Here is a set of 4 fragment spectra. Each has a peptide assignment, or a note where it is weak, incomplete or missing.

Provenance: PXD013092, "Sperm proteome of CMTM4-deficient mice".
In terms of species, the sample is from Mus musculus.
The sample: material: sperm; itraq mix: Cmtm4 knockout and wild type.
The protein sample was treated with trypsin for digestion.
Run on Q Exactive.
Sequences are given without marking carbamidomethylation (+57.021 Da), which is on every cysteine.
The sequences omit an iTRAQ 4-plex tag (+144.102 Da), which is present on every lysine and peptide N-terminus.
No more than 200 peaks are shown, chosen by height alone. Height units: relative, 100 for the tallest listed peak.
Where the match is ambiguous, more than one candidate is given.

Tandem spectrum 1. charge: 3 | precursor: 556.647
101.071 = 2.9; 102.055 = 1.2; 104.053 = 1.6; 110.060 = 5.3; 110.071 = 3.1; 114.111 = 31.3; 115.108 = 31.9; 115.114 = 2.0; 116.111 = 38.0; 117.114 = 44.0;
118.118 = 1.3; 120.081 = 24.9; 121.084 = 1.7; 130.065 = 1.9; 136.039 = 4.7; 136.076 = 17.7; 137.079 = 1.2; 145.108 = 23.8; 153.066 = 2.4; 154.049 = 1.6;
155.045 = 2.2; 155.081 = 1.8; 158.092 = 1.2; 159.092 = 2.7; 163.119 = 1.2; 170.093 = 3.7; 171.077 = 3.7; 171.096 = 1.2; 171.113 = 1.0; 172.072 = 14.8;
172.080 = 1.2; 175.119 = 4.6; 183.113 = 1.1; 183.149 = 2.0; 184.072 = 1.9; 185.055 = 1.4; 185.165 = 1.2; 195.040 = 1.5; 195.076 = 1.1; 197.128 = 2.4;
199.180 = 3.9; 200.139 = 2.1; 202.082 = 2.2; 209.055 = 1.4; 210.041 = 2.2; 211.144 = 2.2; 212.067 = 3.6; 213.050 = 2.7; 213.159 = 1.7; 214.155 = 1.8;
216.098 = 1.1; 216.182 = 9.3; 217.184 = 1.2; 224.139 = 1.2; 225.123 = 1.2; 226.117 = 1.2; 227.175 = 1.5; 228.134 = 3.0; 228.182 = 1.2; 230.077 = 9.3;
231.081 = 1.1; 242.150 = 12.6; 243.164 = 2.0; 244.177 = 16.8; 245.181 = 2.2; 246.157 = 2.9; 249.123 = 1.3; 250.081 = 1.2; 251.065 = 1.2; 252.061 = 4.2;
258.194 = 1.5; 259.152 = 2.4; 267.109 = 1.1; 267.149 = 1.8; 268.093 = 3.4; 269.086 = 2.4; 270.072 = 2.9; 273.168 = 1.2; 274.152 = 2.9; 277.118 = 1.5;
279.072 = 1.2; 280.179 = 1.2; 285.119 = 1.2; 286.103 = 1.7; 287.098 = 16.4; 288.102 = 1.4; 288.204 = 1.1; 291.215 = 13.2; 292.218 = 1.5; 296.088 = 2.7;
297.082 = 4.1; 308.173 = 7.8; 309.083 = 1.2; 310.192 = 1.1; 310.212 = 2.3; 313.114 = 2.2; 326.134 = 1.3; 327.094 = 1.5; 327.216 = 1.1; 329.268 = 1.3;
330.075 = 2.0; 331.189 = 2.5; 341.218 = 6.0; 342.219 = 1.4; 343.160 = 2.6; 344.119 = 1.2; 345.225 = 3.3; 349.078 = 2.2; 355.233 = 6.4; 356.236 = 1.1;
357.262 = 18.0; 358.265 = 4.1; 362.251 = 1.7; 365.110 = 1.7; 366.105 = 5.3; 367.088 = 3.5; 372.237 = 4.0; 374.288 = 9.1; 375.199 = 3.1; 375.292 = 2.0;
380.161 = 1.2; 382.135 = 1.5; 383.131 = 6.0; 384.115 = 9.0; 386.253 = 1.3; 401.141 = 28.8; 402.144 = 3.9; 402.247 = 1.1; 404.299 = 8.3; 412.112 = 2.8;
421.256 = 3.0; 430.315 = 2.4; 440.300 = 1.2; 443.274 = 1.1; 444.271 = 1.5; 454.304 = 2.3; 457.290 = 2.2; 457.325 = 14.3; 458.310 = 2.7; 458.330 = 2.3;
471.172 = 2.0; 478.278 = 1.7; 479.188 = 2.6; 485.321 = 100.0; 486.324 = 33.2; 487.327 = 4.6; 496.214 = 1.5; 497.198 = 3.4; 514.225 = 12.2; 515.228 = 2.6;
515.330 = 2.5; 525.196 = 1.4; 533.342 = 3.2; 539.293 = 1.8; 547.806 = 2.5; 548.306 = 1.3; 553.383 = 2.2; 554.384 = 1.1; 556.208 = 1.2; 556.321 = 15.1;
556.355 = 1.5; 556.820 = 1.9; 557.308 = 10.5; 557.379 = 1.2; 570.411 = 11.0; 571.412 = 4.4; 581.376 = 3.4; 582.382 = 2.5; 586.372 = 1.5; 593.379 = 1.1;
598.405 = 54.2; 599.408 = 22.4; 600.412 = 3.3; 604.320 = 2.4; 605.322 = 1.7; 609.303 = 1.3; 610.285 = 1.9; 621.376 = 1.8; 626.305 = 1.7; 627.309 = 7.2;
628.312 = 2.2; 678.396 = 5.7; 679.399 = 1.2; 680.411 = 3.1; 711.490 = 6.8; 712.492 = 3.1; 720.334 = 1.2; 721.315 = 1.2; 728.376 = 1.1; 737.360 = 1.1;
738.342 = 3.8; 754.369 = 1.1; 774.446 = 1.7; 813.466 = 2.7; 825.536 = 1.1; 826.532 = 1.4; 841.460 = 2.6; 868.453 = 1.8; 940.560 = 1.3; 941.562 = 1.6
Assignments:
291.215 → y1+ +K
404.299 → y2+ +I
533.342 → y3+ +E
680.411 → y4+ +F
258.194 → b1+ +I
345.225 → b2+ +S
458.310 → b3+ +I
621.376 → b4+ +Y
678.396 → b5+ +G
841.460 → b6+ +Y
515.330 → y3-H2O+
327.216 → b2-H2O+
440.300 → b3-H2O+
430.315 → a3+
593.379 → a4+
813.466 → a6+
102.055 → Imm-E
120.081 → Imm-F
136.076 → Imm-Y
145.108 → cleaved tag
114.111 → tag reporter
115.108 → tag reporter
115.114 → tag reporter
116.111 → tag reporter
117.114 → tag reporter
118.118 → tag reporter isotope
121.084 → Imm-F isotope
137.079 → Imm-Y isotope
292.218 → y1+ isotope
679.399 → b5+ isotope
Putative peptide: ISIYGYFFEIK - high, 90%
Modified residues: only the fixed ones
Molecular formula: C78[13C]6H122N14[15N]2O19
Intensity explained: 27%
Protein's organism: Mus musculus

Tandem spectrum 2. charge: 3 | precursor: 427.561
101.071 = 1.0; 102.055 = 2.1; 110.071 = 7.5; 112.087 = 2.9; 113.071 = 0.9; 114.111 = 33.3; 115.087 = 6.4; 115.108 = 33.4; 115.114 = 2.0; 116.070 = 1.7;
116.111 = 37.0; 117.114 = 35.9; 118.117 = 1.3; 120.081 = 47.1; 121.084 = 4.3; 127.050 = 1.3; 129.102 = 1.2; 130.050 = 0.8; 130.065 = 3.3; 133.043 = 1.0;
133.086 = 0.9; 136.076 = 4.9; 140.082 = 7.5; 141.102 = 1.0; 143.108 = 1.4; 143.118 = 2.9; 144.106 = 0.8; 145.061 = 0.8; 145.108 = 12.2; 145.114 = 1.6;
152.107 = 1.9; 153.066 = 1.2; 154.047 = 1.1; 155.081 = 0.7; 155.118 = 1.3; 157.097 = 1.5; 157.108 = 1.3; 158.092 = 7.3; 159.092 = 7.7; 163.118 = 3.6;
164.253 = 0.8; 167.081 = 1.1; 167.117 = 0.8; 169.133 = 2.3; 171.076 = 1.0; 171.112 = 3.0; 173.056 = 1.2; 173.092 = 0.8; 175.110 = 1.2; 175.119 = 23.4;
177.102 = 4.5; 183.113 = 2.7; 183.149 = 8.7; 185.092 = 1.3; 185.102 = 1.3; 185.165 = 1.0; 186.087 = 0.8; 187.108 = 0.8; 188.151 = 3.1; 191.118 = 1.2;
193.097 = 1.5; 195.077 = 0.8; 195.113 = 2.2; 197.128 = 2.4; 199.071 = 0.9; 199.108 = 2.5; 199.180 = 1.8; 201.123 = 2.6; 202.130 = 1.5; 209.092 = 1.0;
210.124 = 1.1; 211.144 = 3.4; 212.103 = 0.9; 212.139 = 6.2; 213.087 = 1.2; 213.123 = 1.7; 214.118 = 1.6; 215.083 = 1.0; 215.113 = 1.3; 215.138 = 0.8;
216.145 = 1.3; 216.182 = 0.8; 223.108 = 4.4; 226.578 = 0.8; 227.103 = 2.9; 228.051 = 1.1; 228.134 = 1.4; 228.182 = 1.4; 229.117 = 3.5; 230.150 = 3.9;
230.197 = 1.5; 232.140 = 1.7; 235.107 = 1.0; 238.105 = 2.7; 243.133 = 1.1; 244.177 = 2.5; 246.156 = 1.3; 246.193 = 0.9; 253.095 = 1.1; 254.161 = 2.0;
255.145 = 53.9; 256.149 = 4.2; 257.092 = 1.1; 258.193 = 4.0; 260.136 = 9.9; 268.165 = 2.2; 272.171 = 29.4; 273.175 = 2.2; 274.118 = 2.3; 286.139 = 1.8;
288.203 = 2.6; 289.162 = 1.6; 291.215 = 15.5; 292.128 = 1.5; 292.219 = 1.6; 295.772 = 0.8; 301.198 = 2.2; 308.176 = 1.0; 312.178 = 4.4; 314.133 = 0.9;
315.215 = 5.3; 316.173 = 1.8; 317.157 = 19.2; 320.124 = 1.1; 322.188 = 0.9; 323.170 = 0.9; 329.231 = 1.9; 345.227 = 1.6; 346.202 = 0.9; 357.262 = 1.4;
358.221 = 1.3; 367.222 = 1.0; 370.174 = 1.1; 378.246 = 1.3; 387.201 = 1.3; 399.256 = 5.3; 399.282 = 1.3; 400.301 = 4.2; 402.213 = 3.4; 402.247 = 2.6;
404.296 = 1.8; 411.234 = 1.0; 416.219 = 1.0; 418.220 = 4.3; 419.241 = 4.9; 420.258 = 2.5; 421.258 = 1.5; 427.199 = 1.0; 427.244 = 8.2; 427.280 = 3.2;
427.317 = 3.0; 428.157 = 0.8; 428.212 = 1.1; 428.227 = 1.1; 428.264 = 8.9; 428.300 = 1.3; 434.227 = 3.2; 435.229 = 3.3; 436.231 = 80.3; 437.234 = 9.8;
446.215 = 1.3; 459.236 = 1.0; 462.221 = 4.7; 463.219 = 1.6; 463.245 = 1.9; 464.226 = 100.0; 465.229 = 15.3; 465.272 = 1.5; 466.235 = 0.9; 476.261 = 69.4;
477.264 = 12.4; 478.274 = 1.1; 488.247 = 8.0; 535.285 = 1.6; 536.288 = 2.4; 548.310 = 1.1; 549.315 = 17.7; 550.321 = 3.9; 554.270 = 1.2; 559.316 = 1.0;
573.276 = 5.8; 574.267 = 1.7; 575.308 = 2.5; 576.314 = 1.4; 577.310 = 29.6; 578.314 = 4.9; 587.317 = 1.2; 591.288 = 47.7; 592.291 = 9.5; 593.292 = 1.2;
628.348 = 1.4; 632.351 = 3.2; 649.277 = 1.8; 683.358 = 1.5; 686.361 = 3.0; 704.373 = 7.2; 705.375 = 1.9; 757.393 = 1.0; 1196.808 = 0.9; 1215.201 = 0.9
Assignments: no ion series assigned
Putative peptide: no reliable match

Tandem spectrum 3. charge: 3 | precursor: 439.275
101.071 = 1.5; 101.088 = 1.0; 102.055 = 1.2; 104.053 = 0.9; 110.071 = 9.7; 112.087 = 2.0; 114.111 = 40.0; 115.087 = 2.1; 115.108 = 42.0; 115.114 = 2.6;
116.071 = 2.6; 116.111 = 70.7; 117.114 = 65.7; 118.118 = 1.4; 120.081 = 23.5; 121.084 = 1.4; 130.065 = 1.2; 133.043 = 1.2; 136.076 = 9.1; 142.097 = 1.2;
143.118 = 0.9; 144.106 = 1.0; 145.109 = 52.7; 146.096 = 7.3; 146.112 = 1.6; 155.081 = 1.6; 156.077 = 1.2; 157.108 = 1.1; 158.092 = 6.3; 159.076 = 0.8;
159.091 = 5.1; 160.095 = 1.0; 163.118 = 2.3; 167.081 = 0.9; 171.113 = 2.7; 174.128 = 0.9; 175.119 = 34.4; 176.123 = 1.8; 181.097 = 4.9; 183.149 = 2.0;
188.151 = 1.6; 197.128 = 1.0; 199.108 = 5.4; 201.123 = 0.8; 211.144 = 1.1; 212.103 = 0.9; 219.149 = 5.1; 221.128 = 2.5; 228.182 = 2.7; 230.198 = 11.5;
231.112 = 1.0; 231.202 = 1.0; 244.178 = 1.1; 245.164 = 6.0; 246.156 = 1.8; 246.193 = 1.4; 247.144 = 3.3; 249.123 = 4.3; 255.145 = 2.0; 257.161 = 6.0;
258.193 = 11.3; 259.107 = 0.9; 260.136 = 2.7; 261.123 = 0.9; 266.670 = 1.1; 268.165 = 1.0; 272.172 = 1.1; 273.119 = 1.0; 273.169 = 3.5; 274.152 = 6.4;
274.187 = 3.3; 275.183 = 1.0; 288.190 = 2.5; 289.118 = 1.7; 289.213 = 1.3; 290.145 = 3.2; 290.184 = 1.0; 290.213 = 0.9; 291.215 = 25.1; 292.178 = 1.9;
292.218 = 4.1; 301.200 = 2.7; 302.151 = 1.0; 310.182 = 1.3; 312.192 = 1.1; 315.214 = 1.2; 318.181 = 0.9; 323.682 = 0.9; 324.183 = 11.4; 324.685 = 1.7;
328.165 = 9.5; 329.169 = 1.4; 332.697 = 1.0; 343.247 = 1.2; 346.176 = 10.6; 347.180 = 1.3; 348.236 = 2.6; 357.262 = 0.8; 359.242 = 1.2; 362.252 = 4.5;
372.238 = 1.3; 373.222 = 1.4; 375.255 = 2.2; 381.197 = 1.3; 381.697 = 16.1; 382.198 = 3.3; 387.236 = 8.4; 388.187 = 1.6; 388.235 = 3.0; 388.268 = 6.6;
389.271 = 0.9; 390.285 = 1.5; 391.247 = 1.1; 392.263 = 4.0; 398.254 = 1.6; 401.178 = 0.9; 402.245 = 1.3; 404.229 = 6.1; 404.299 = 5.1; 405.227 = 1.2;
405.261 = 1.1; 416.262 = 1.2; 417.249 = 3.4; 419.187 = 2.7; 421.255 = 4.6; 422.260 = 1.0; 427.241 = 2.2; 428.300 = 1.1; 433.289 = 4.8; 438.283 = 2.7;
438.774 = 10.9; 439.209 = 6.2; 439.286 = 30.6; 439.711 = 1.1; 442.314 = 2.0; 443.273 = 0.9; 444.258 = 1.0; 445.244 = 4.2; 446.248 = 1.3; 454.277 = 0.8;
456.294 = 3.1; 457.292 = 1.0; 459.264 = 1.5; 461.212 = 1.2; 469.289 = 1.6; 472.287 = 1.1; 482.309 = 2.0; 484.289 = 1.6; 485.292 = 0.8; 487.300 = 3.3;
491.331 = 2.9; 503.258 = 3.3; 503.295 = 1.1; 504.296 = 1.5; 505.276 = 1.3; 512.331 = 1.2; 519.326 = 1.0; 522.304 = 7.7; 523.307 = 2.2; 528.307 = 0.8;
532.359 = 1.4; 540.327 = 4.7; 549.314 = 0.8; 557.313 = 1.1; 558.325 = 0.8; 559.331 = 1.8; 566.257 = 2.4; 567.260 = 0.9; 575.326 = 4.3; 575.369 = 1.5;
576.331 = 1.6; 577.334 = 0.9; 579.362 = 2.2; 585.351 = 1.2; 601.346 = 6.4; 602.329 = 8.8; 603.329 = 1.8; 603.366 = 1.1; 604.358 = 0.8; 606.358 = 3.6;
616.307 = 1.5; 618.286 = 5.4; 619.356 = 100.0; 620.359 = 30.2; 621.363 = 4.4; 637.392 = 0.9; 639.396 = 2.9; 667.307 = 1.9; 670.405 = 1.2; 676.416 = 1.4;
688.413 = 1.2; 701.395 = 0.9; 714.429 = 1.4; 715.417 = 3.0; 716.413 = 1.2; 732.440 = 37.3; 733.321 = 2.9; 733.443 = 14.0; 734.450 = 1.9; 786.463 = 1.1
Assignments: no ion series assigned
Putative peptide: no peptide assigned

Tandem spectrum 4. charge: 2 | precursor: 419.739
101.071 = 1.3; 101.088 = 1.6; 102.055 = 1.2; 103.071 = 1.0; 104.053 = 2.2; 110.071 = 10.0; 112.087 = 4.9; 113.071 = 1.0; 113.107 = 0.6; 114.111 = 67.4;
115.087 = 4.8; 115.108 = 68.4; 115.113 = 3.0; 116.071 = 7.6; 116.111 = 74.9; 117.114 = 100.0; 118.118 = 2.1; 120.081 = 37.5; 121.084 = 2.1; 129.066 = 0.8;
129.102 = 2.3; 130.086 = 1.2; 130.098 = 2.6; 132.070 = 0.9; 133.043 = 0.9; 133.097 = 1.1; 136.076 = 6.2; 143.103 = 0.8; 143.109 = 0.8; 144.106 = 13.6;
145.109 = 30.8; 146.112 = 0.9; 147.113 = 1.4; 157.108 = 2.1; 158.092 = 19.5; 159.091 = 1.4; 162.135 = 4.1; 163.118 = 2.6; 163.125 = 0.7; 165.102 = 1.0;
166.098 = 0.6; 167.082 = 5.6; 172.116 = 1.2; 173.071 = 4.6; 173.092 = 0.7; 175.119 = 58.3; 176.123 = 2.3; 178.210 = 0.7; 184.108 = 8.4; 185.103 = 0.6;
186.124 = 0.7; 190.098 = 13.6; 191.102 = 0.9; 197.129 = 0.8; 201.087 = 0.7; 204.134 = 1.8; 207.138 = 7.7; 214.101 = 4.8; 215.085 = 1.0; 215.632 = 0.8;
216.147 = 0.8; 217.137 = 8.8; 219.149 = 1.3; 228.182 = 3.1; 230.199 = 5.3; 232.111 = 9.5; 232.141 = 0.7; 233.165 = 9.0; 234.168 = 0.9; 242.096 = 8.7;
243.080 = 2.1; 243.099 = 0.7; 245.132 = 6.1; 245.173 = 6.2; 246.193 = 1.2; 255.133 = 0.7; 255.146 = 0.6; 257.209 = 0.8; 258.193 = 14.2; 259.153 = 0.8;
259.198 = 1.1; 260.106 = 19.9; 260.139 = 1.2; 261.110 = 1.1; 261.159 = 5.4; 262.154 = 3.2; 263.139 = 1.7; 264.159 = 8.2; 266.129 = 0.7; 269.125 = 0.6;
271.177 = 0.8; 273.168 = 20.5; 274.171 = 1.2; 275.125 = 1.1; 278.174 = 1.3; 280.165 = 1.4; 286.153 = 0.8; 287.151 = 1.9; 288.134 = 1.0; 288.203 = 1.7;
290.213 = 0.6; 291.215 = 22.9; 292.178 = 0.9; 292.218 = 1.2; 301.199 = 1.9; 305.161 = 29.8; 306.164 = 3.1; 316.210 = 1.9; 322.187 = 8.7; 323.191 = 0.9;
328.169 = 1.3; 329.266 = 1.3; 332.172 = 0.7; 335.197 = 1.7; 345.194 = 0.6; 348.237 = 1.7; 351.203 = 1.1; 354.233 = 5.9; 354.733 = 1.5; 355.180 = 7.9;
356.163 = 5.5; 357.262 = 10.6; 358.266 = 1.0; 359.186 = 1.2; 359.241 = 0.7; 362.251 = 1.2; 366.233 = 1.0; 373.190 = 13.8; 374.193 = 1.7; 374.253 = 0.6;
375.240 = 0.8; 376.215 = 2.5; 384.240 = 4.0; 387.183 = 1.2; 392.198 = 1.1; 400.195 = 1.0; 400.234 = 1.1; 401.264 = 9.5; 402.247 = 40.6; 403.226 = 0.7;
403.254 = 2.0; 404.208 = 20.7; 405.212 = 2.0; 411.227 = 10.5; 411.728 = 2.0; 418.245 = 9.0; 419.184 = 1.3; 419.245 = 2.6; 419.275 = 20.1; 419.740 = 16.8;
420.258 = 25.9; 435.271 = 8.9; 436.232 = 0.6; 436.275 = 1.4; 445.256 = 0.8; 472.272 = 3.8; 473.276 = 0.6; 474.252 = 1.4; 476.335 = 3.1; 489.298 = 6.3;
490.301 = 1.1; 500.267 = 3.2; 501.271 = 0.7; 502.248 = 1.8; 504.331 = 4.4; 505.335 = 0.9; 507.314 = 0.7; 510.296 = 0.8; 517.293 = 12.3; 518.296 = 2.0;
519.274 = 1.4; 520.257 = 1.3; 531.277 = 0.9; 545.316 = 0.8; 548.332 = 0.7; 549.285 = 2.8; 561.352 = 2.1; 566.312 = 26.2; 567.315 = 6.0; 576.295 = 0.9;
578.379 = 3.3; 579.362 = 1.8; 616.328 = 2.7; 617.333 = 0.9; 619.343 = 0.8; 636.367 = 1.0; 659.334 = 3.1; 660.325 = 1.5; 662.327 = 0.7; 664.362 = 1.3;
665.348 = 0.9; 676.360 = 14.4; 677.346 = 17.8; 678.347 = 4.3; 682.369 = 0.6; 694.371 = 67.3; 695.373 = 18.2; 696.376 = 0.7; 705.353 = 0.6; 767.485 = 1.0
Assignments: no ion series assigned
Putative peptide: none found